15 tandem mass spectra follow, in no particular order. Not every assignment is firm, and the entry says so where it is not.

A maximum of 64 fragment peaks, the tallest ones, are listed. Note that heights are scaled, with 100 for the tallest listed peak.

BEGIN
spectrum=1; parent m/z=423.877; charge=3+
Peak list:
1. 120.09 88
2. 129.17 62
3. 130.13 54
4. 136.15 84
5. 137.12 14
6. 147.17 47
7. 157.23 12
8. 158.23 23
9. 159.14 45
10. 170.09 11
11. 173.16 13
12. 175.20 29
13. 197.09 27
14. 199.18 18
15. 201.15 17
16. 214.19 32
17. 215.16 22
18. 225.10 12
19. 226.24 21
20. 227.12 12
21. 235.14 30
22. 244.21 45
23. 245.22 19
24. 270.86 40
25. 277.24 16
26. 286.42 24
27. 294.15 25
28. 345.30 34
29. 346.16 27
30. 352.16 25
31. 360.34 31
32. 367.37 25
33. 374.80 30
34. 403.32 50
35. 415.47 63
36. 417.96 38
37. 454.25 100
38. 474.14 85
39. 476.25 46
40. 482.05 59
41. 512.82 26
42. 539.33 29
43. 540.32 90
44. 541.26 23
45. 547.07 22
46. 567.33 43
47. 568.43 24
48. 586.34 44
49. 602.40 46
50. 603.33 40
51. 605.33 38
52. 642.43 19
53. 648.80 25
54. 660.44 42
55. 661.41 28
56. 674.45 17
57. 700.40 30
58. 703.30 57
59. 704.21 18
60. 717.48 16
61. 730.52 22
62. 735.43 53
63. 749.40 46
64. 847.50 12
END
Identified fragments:
175.20	y1
403.32	y2
540.32	y3
703.30	y4
352.16	y4^2+
235.14	y4^3+
454.25	b4
567.33	b5
730.52	b6
129.17	a1
226.24	a2
539.33	b8-18^2+ or a5
417.96	prec-18^3+
136.15	imm Y
541.26	y3 isotope
704.21	y4 isotope
Best hit: RPAEIYHC[+125.0477]R
Match confidence: 90%
Source protein: Large ribosomal subunit protein uL22m (MRPL22, Q9NWU5)

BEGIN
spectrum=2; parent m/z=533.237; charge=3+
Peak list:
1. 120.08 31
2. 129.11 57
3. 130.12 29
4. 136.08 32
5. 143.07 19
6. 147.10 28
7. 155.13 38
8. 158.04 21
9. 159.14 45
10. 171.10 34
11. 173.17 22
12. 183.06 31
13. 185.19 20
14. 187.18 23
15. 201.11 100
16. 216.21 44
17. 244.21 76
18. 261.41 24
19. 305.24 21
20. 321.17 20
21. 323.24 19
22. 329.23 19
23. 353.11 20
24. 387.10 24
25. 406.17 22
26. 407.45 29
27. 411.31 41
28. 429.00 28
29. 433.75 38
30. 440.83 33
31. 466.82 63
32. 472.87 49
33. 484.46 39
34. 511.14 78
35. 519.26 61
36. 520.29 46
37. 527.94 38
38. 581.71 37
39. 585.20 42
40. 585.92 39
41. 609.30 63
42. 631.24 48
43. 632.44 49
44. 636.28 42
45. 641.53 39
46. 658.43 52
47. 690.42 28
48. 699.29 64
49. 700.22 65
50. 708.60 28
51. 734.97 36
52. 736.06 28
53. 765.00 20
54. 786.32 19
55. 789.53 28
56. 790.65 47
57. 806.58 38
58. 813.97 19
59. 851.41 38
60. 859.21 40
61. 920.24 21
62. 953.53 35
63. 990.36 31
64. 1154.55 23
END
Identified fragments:
147.10	y1
244.21	y2
407.45	y3
789.53	y7
527.94	y9^2+
585.20	y10^2+
699.29	y11^2+
466.82	y11^3+
734.97	y12^2+
201.11	b2
429.00	b3
433.75	b7^2+
129.11	y1-18
690.42	y11-18^2+
173.17	a2
136.08	imm Y
Best hit: EAC[+125.0477]DQHGPDLYPK
Match confidence: 90%
Source protein: Oxygen-dependent coproporphyrinogen-III oxidase, mitochondrial (CPOX, P36551)

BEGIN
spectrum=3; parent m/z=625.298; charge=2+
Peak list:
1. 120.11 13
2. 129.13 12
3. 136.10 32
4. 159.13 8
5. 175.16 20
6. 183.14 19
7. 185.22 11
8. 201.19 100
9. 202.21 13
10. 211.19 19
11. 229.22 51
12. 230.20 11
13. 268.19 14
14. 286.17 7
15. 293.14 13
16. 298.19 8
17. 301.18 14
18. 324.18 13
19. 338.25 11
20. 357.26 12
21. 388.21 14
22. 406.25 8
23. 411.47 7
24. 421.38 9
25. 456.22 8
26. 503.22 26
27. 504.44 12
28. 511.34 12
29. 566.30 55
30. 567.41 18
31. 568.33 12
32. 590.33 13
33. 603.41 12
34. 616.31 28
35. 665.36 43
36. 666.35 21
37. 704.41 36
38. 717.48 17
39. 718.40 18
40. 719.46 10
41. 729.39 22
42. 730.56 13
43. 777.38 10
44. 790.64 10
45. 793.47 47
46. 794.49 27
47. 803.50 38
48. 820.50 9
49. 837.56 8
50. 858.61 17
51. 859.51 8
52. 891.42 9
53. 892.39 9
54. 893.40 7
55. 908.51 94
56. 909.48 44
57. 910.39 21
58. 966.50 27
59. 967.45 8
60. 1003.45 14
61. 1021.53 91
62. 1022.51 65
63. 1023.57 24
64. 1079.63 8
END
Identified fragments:
175.16	y1
338.25	y2
566.30	y3
665.36	y4
793.47	y5
908.51	y6
1021.53	y7
511.34	y7^2+
229.22	b2
891.42	y6-17
211.19	b2-18
324.18	b3-18
201.19	a2
616.31	prec-18^2+
136.10	imm Y
567.41	y3 isotope
794.49	y5 isotope
909.48	y6 isotope
1022.51	y7 isotope
Best hit: EVLDQVC[+125.0477]YR
Match confidence: 90%
Source protein: Splicing factor 3A subunit 1 (SF3A1, Q15459)

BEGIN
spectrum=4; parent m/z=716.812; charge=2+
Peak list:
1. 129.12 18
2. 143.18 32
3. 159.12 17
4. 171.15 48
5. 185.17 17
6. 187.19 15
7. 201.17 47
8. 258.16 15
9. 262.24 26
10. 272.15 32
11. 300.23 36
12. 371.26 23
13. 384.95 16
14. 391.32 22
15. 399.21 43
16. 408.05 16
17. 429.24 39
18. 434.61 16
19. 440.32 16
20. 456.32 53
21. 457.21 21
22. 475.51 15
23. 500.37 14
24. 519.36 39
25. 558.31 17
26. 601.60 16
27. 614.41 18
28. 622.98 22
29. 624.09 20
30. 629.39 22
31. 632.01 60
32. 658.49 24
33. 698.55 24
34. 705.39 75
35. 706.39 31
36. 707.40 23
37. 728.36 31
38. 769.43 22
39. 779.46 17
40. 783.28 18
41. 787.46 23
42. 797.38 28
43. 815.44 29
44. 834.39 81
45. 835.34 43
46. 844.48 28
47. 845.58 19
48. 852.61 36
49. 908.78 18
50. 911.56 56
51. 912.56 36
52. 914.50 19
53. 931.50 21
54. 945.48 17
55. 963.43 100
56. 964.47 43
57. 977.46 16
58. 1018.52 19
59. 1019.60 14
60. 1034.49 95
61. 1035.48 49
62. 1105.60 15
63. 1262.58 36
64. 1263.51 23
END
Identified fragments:
262.24	y2
391.32	y3
519.36	y4
705.39	y5
834.39	y6
963.43	y7
1034.49	y8
1262.58	y9
632.01	y9^2+
171.15	b2
399.21	b3
728.36	b6
914.50	b7
945.48	y7-18
622.98	y9-18^2+
658.49	y10-18^2+
143.18	a2
371.26	a3
159.12	imm W
706.39	y5 isotope
835.34	y6 isotope
964.47	y7 isotope
1035.48	y8 isotope
1263.51	y9 isotope
Best hit: VAC[+125.0477]AEEWQESR
Match confidence: 90%
Source protein: TIP41-like protein (TIPRL, O75663)

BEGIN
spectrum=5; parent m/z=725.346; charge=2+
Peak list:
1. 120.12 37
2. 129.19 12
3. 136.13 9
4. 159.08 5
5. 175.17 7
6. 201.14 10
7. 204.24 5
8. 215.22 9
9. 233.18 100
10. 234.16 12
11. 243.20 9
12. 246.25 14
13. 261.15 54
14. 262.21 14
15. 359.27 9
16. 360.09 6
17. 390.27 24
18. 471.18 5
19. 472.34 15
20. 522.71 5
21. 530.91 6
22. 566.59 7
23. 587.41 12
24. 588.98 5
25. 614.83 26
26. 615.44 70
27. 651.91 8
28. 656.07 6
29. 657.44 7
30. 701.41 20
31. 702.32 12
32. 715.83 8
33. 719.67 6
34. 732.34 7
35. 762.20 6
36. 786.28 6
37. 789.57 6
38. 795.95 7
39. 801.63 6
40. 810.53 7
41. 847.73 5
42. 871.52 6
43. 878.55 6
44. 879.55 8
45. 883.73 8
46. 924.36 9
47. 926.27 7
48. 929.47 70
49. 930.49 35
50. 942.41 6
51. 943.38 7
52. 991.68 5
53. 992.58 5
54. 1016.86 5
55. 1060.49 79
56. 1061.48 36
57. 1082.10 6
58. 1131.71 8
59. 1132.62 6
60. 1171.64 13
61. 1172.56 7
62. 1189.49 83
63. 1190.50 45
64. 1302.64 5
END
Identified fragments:
175.17	y1
246.25	y2
359.27	y3
472.34	y4
587.41	y5
701.41	y6
929.47	y7
1060.49	y8
530.91	y8^2+
1189.49	y9
1302.64	y10
651.91	y10^2+
261.15	b2
390.27	b3
243.20	b2-18
233.18	a2
702.32	y6 isotope
930.49	y7 isotope
1061.48	y8 isotope
1190.50	y9 isotope
Best hit: FLEMC[+125.0477]NDLLAR
Match confidence: 90%
Source protein: Heat shock 70 kDa protein 4 (HSPA4, P34932)

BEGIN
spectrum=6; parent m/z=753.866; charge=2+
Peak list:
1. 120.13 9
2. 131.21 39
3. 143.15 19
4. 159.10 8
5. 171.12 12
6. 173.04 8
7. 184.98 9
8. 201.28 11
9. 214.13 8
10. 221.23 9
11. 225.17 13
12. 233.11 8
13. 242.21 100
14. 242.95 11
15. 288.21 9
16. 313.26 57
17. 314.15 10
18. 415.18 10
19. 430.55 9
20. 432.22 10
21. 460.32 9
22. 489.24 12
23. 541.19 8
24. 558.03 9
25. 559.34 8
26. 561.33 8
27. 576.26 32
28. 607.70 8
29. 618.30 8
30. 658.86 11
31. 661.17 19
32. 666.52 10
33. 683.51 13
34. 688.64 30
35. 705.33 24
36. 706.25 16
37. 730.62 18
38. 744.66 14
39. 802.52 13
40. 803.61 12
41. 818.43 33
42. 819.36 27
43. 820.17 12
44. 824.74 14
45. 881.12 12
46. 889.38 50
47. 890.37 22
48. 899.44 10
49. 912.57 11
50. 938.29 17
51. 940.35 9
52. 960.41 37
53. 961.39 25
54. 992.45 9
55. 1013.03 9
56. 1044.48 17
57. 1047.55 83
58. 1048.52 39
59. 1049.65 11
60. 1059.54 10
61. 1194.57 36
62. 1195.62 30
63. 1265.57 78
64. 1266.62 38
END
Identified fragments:
489.24	y3
576.26	y4
705.33	y5
818.43	y6
889.38	y7
960.41	y8
1047.55	y9
1194.57	y10
1265.57	y11
242.21	b2
313.26	b3
460.32	b4
618.30	b6
802.52	b8
559.34	y4-17
225.17	b2-17
214.13	a2
432.22	a4
120.13	imm F
890.37	y7 isotope
961.39	y8 isotope
1048.52	y9 isotope
1195.62	y10 isotope
1266.62	y11 isotope
Best hit: LQAFSAAIESC[+125.0477]NK
Match confidence: 90%
Source protein: Peptidyl-prolyl cis-trans isomerase FKBP4 (FKBP4, Q02790)

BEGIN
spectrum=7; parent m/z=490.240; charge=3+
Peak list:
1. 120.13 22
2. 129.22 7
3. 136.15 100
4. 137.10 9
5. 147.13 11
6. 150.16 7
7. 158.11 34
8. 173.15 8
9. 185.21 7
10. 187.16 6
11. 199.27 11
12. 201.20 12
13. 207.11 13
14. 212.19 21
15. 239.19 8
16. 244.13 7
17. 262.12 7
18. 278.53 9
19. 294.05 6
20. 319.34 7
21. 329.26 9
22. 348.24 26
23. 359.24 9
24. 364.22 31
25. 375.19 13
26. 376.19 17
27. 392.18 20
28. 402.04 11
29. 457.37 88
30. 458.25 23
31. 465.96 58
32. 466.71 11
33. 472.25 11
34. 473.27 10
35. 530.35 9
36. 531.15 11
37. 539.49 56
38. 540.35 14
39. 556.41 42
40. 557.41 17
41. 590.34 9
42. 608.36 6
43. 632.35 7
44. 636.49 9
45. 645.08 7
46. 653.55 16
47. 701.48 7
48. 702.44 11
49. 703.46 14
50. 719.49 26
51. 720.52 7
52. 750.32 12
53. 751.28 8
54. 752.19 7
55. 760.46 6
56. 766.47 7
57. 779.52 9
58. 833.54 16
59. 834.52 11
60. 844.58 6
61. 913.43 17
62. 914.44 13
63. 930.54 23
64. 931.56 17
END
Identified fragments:
147.13	y1
244.13	y2
457.37	y4
556.41	y5
719.49	y6
833.54	y7
930.54	y8
465.96	y8^2+
539.49	y9^2+
653.55	y10^2+
392.18	b2
750.32	b5
913.43	b6
129.22	y1-18
702.44	y6-17
364.22	a2
608.36	a4
120.13	imm F
136.15	imm Y
458.25	y4 isotope
557.41	y5 isotope
720.52	y6 isotope
751.28	b5 isotope
834.52	y7 isotope
931.56	y8 isotope
Best hit: YC[+125.0477]FPNYVGRPK
Match confidence: 90%

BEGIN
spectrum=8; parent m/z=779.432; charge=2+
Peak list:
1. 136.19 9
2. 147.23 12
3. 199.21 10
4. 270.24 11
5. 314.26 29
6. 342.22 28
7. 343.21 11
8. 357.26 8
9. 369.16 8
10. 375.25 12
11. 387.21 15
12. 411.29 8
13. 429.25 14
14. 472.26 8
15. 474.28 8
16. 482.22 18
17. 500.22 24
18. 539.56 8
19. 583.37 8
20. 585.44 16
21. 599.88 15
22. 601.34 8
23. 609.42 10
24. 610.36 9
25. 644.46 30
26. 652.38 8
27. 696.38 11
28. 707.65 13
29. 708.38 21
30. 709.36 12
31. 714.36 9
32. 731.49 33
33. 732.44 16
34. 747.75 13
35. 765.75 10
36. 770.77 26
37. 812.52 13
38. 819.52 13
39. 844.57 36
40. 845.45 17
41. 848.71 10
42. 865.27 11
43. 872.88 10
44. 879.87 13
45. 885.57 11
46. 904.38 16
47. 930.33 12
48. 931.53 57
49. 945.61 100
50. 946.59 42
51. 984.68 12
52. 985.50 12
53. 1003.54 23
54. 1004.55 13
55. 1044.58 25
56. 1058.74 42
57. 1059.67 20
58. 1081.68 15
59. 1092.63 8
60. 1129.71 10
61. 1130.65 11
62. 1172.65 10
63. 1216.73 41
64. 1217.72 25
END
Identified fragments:
147.23	y1
375.25	y3
474.28	y4
644.46	y6
731.49	y7
844.57	y8
945.61	y9
1058.74	y10
1129.71	y11
1216.73	y12
342.22	b2
429.25	b3
500.22	b4
714.36	b6
411.29	b3-18
482.22	b4-18
696.38	b6-18
314.26	a2
472.26	a4
585.44	a5
770.77	prec-18^2+
732.44	y7 isotope
845.45	y8 isotope
946.59	y9 isotope
1059.67	y10 isotope
1217.72	y12 isotope
Best hit: LC[+125.0477]SALTLSGLVEVK
Match confidence: 90%
Source protein: Anamorsin (CIAPIN1, Q6FI81)

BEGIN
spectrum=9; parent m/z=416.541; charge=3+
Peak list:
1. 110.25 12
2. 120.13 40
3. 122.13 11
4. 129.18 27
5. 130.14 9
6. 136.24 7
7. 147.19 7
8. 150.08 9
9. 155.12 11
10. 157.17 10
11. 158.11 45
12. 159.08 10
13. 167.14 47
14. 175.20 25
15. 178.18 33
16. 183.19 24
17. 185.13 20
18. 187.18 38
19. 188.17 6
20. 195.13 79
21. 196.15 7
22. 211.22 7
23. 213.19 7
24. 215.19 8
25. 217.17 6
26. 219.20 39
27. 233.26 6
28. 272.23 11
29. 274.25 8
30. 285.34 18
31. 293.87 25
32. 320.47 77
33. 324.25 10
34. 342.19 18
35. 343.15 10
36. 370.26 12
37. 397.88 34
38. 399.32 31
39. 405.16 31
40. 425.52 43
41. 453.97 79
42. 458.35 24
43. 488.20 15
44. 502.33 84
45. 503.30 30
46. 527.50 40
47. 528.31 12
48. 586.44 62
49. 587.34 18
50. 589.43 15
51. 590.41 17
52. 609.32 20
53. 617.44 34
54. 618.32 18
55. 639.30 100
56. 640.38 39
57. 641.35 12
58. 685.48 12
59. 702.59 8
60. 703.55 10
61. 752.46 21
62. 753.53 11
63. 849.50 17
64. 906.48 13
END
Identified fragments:
175.20	y1
274.25	y2
502.33	y3
639.30	y4
320.47	y4^2+
752.46	y5
849.50	y6
425.52	y6^2+
906.48	y7
453.97	y7^2+
527.50	y8^2+
397.88	y9^3+
195.13	b2
342.19	b3
399.32	b4
609.32	b6
157.17	y1-18
324.25	b3-18
167.14	a2
110.25	imm H
120.13	imm F
503.30	y3 isotope
640.38	y4 isotope
753.53	y5 isotope
Best hit: GHFGPIHC[+125.0477]VR
Match confidence: 90%
Source protein: Serine-threonine kinase receptor-associated protein (STRAP, Q9Y3F4)

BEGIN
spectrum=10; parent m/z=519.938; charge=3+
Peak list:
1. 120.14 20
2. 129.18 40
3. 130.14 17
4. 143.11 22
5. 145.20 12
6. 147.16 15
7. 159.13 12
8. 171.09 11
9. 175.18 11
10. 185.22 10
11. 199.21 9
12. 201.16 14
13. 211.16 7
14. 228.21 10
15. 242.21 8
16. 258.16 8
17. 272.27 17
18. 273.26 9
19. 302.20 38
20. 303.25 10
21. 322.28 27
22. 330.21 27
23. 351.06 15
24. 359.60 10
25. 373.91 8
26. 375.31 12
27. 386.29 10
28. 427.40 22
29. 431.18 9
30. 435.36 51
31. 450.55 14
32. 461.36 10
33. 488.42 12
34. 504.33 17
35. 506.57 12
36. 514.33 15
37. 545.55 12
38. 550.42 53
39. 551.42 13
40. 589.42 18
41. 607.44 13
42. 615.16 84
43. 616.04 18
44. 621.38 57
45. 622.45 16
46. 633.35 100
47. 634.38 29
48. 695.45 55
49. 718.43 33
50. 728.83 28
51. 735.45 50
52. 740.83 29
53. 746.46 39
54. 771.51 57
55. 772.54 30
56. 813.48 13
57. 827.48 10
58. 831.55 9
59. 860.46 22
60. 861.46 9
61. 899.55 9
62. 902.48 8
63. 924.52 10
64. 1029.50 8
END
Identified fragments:
147.16	y1
771.51	y6
386.29	y6^2+
899.55	y7
450.55	y7^2+
615.16	y10^2+
728.83	y11^2+
330.21	b2
431.18	b3
129.18	y1-18
228.21	y2-18
302.20	a2
514.33	prec-18^3+
159.13	imm W
772.54	y6 isotope
Best hit: TC[+125.0477]TDIKPEWLVK
Match confidence: 90%
Source protein: ATP-dependent RNA helicase DHX15 (DHX15, O43143)

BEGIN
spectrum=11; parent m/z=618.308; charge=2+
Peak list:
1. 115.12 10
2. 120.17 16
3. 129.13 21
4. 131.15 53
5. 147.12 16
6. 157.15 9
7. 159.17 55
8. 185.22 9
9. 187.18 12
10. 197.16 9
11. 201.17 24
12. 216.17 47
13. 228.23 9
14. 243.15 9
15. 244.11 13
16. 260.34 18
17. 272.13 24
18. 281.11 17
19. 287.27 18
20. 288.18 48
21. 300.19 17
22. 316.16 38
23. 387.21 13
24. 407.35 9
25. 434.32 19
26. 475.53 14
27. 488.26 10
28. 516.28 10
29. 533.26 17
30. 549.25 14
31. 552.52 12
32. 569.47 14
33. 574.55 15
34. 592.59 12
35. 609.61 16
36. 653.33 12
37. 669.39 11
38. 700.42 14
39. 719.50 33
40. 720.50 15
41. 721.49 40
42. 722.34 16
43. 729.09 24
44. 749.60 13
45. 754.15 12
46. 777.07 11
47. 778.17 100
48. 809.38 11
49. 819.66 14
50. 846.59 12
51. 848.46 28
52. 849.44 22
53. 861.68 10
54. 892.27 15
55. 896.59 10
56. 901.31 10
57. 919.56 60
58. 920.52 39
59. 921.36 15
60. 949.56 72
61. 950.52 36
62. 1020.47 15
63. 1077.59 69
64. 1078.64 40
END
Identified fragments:
147.12	y1
260.34	y2
407.35	y3
721.49	y7
949.56	y8
475.53	y8^2+
1020.47	y9
1077.59	y10
159.17	b2
216.17	b3
287.27	b4
129.13	y1-18
669.39	b7-18
131.15	a2
609.61	prec-18^2+
120.17	imm F
722.34	y7 isotope
950.52	y8 isotope
1078.64	y10 isotope
Best hit: SAGAC[+125.0477]TAAAFLK
Match confidence: 90%
Source protein: Cytosol aminopeptidase (LAP3, P28838)

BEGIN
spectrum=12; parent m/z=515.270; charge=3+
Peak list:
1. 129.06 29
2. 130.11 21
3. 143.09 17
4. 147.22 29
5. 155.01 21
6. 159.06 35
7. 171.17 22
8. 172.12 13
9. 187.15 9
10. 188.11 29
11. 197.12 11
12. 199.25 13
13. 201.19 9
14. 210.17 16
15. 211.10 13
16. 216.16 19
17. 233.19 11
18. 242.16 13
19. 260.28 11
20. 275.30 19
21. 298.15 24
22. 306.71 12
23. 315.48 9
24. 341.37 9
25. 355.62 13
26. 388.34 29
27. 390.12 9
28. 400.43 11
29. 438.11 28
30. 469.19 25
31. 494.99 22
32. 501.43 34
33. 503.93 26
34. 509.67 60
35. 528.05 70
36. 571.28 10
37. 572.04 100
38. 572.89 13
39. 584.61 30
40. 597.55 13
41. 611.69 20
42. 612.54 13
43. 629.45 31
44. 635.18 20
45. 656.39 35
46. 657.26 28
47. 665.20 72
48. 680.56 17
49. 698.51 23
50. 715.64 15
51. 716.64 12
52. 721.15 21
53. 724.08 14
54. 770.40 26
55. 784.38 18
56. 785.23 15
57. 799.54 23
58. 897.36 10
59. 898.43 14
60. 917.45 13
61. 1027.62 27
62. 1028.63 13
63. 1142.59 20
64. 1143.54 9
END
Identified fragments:
147.22	y1
275.30	y2
388.34	y3
501.43	y4
629.45	y5
315.48	y5^2+
799.54	y7
400.43	y7^2+
1027.62	y8
1142.59	y9
572.04	y9^2+
665.20	y10^2+
715.64	y11^2+
216.16	b2
897.36	b7-18
188.11	a2
509.67	prec-18^3+
159.06	imm W
1028.63	y8 isotope
1143.54	y9 isotope
Best hit: NTWDC[+125.0477]GLQILKK
Match confidence: 90%
Source protein: Tricarboxylate transport protein, mitochondrial (SLC25A1, P53007)

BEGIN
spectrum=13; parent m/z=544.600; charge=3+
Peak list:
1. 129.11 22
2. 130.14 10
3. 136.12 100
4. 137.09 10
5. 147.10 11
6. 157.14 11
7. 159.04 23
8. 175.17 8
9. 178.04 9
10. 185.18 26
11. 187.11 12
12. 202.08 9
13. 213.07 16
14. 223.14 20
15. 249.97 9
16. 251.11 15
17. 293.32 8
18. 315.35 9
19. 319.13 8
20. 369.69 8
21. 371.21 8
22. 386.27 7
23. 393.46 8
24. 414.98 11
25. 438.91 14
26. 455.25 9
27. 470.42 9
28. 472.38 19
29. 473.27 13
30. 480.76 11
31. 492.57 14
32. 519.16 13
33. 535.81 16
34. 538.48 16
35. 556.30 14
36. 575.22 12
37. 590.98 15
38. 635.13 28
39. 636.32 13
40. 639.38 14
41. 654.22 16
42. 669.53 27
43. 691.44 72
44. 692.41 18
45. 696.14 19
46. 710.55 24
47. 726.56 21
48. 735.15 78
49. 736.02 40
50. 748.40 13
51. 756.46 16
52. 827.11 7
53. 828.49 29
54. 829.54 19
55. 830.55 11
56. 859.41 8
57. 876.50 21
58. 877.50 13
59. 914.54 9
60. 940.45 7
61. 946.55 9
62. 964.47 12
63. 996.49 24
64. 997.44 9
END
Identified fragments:
147.10	y1
470.42	y7^2+
996.49	y8
590.98	y10^2+
691.44	y12^2+
735.15	y13^2+
251.11	b2
129.11	y1-18
223.14	a2
136.12	imm Y
997.44	y8 isotope
Best hit: YSNSALGHVNC[+125.0477]TIK
Match confidence: 90%
Source protein: Reticulon-4 (RTN4, Q9NQC3)

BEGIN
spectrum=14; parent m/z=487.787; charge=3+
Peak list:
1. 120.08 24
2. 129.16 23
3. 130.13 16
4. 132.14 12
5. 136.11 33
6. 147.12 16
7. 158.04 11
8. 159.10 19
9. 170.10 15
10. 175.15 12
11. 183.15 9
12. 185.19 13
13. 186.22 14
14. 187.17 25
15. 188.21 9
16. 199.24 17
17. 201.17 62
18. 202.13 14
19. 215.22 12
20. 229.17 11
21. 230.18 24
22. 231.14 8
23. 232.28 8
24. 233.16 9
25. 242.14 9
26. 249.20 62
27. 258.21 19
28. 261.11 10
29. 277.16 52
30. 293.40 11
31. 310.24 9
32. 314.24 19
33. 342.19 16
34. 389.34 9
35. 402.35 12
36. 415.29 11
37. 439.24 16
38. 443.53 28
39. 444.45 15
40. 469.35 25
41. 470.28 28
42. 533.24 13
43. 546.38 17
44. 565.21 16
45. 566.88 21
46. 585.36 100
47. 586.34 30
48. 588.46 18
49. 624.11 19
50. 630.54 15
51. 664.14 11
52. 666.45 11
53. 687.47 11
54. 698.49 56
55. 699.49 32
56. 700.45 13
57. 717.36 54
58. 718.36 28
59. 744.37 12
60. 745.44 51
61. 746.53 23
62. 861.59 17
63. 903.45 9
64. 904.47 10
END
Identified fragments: -
Best hit: no reliable match

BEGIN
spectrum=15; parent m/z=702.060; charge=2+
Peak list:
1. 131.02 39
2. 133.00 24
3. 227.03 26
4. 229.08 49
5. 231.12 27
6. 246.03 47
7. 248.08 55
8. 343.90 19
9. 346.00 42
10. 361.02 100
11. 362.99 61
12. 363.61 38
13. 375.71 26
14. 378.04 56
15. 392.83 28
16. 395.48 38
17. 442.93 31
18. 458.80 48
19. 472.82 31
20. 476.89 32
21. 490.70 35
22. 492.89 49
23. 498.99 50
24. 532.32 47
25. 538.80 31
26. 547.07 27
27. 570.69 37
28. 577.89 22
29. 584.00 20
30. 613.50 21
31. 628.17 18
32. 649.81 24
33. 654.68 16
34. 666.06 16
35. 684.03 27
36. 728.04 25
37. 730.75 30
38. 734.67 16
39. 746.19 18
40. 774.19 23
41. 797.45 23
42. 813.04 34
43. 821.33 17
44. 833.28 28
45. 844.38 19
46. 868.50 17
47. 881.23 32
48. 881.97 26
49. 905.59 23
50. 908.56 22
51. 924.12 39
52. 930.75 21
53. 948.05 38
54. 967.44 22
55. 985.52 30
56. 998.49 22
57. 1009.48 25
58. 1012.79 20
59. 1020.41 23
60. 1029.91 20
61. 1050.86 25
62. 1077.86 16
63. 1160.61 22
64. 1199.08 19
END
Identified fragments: -
Best hit: no peptide assigned

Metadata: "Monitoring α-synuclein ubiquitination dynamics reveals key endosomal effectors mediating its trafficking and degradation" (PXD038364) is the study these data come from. Sample organism: Homo sapiens. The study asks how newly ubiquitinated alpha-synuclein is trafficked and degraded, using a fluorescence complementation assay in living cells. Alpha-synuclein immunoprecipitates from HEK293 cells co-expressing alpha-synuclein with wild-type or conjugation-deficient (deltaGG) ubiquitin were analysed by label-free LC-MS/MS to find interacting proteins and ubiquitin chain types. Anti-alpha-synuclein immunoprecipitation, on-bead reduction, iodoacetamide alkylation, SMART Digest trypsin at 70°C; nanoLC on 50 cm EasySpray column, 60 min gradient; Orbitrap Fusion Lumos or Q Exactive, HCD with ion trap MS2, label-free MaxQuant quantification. The sample was digested using trypsin. Low-resolution MS/MS; allow 0.5 m/z on fragment masses.